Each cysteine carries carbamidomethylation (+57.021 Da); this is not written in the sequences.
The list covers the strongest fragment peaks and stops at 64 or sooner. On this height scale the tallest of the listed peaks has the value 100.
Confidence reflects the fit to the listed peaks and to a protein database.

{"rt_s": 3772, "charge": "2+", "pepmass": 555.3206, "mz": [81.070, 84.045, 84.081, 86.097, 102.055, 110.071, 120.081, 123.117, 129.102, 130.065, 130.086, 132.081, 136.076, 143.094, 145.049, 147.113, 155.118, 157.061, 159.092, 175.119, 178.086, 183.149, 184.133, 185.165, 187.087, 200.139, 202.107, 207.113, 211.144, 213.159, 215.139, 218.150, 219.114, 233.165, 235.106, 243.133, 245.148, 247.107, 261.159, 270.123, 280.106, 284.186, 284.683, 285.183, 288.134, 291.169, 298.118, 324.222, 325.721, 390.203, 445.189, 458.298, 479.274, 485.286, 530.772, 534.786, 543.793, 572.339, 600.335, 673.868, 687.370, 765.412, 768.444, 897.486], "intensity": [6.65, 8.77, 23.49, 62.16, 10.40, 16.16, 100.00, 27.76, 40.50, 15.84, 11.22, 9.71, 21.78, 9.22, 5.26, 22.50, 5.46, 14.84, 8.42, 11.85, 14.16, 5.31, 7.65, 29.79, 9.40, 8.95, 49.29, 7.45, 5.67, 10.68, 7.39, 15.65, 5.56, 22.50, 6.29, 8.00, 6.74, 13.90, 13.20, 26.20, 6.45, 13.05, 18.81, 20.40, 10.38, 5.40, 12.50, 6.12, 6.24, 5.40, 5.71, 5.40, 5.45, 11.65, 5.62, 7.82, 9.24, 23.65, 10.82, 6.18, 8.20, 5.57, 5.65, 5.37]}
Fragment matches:
ion	m/z
y1 +K	147.113
y7	768.444
y8 +E	897.486
b2 +LV	213.159
y1-H2O	129.102
y1-NH3	130.086
a2	185.165
Imm-E-H2O	84.045
Imm-K-NH3	84.081
Imm-L/I	86.097
Imm-E	102.055
Imm-W	159.092
Top hit: LVEGPPALWK, 90%
Formula: C54H84N12O13
Share of listed intensity explained: 26%
Bonds covered: 3 of 9
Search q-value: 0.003
Protein: D-ribitol-5-phosphate cytidylyltransferase (Crppa, Q5RJG7)
Position in protein: 252-261
Protein's organism: Mus musculus
Measured neutral mass: 1108.627 Da
Stretches of unproven order: L1-V2, G4-W9

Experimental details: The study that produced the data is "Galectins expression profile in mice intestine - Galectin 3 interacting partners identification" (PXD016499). The sample was obtained from Mus musculus. Sample conditions: strain: C57BL/6; material: jejunum enterocytes. Digested with trypsin. Fragmentation technique: HCD.